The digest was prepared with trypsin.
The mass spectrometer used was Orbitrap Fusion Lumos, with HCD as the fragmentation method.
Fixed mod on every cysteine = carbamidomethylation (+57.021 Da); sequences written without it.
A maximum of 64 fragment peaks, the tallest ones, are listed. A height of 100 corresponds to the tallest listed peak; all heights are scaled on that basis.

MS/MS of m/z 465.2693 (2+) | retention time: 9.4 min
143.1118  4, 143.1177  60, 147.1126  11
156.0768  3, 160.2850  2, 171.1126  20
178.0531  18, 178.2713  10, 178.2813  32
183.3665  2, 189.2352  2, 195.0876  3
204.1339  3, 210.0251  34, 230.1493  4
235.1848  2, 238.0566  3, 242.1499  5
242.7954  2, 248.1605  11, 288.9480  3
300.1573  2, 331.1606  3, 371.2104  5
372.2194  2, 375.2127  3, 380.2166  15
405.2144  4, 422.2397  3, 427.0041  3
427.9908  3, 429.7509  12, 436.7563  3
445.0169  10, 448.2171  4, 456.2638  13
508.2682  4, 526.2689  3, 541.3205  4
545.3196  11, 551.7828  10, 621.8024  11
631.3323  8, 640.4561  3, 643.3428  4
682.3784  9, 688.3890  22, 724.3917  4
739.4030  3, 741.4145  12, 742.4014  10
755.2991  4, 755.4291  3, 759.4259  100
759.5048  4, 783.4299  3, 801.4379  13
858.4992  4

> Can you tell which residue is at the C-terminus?
The residue is lysine (K).

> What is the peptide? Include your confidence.
1. AVAFRHTK, 0.99

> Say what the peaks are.
147.1126: y1 | 248.1605: y2 | 541.3205: y4 | 688.3890: y5 | 759.4259: y6 | 380.2166: y6 2+ | 858.4992: y7 | 429.7509: y7 2+ | 171.1126: b2 | 242.1499: b3 | 545.3196: b5 | 682.3784: b6 | 783.4299: b7 | 230.1493: y2-H2O | 741.4145: y6-H2O | 742.4014: y6-NH3 | 371.2104: b4-H2O | 143.1177: a2 | 755.4291: a7 | 456.2638: precursor-H2O 2+ | 375.2127: internal AFR

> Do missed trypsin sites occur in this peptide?
The peptide has 1, after R5.

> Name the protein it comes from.
Synergin gamma (SYNRG, Q9UMZ2, Homo sapiens), residues 797 to 804.

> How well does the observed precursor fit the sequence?
Expected m/z 465.2694; deviation -0.3 ppm.